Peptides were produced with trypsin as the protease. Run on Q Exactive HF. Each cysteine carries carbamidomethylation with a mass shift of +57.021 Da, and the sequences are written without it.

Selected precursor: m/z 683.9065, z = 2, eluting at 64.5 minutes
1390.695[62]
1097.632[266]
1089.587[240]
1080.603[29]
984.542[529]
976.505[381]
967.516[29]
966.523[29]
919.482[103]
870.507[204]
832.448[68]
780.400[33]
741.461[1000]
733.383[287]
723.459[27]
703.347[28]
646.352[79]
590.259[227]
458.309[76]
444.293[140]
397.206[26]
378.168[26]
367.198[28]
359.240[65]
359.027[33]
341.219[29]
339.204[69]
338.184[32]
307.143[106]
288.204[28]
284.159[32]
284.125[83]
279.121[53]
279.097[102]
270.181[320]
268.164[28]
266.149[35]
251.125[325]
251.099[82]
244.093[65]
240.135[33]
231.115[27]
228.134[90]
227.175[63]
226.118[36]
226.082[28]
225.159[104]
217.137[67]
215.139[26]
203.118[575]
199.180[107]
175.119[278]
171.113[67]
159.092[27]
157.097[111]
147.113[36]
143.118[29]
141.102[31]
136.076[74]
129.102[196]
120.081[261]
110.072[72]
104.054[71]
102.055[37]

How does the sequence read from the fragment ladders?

Precursor m/z 683.9065, charge 2+, neutral mass 1365.798 Da.

From the C-terminus, the y series, with water plus one proton (19.018) as its origin:
y1 175.119: +156.101 = R
y2 288.204: +113.085 = L/I
y3 359.240: +71.036 = A
y4 458.309: +99.069 = V
y 741.461: +283.152 = perhaps P + W (order unknown)
y 870.507: +129.046 = E
y 984.542: +114.035 = N
y 1097.632: +113.090 = L/I
MH+ exceeds the last y ion by 269.17, corresponding to perhaps L/I + R (order unknown)

Start at 1.007 (a proton) and follow the b series from the N-terminus:
b 157.097: +156.090 = perhaps R, or G + V (order unknown)
b 270.181: +113.084 = L/I

Reading, N- to C-terminus: (156.090 Da)LLNE(283.152 Da)VALR (unresolved stretches are given as masses). Leu and Ile weigh the same, so both are written L.

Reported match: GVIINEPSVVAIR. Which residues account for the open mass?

GV weighs 156.090, for the gap of 156.090.
PSV weighs 283.153, for the gap of 283.152.
Peptide mass: 1365.798 Da (calculated).

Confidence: very strong, 99%
Ion assignments: imm E = 102.055; a2 = 129.102; int. VA-CO = 143.118; b2 = 157.097; int. VA = 171.113; y1 = 175.119; int. II-CO = 199.180; int. NE-H2O = 226.082; int. II = 227.175; int. IN = 228.134; int. NE = 244.093; int. PSV-H2O = 266.149; b3 = 270.181; int. PSV = 284.159; y2 = 288.204; int. IIN = 341.219; y3 = 359.240; y4 = 458.309; y7 = 741.461; y8 = 870.507; y9-NH3 = 967.516; y9 = 984.542; y10-NH3 = 1080.603; y10 = 1097.632